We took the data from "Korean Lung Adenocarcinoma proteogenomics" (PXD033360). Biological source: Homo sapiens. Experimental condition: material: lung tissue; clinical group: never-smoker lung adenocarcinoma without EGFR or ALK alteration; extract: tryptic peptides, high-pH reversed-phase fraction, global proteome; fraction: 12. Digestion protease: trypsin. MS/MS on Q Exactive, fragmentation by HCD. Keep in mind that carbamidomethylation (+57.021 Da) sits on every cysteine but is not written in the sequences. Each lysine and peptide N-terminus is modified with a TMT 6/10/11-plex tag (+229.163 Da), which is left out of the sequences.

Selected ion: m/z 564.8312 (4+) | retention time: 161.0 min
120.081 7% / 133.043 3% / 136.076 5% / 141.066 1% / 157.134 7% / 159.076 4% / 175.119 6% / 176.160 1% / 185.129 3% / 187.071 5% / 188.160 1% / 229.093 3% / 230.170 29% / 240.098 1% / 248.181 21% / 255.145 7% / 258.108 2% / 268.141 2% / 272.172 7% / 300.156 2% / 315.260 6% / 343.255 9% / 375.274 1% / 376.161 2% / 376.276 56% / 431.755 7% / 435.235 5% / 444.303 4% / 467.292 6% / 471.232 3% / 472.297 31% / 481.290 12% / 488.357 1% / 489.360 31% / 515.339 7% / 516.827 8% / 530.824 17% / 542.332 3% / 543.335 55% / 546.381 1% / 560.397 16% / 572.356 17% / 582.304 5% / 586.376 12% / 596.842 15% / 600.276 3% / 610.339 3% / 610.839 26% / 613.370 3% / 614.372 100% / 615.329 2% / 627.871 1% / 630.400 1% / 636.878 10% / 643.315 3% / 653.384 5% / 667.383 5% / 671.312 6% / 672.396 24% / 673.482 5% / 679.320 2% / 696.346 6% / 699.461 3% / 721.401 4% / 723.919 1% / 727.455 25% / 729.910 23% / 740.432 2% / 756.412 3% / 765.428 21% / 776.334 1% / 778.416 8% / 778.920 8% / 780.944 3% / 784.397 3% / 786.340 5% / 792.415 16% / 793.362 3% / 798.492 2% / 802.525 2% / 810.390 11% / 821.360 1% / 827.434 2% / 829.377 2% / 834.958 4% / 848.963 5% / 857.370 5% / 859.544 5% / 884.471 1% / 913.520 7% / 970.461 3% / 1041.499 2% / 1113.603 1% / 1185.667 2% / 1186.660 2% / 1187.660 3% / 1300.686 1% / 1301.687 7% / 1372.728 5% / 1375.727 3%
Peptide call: LEAAIADAEQRGELAIK
Reliability: 99%
Modified residues: only the fixed ones | Elemental formula: C93[13C]8H172N24[15N]2O31 | Intensity explained: 65% | Backbone bonds with an ion: 15 of 16 | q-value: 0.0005 | Species: Homo sapiens | Peptide ends: one end was not made by the enzyme
Identified fragments: b4+ 614.372; y1+ 376.276; b3+ 543.335; b2+ 472.297; y2+ 489.360; whole tag 230.170; b5+ 727.455; y10++ 672.396; y11++ 729.910; y12++ 765.428; y8++ 572.356; b13++ 792.415; y3+ 560.397; a4+ 586.376; y9++ 636.878; b1+ 343.255; a3+ 515.339; b7+ 913.520; AI-CO internal 157.134; a1+ 315.260; y4+ 673.482; y6+ 859.544; AD internal 187.071; b14++ 848.963; a2+ 444.303; AD-CO internal 159.076; y11-NH3++ 721.401; AI internal 185.129; a5+ 699.461; EQRG internal 471.232; IAD internal 300.156; b6+ 798.492; y5+ 802.525; EQ internal 258.108; b15++ 884.471; y9-H2O++ 627.871; b9+ 1113.603; EQ-H2O internal 240.098